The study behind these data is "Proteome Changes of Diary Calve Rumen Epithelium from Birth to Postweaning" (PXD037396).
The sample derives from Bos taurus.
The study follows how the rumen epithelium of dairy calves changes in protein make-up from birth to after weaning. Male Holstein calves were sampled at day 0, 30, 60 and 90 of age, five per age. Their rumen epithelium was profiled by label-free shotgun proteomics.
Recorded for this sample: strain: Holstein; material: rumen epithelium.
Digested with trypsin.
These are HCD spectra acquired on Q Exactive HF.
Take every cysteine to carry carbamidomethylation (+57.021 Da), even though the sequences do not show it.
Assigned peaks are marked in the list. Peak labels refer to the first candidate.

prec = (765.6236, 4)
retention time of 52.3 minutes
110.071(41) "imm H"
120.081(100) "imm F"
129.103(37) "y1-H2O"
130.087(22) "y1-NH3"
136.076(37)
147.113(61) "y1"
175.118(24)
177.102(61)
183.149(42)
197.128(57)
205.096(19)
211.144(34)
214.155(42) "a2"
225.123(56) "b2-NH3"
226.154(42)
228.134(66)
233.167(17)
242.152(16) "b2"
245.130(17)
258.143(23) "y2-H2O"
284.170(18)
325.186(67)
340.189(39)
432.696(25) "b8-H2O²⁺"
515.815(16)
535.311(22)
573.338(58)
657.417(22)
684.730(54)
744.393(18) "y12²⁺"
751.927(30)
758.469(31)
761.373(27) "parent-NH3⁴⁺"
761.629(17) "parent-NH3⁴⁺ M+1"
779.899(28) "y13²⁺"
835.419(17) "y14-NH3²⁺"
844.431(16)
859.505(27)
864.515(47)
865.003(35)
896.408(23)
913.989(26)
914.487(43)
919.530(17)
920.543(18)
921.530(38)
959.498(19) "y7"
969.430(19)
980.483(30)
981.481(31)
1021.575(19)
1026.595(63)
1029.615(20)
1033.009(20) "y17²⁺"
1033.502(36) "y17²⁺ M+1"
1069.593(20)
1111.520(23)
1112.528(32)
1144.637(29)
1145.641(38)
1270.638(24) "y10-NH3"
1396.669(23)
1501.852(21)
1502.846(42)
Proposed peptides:
1. QLEESASHLACFQAAESQLRPWLMEK (60%)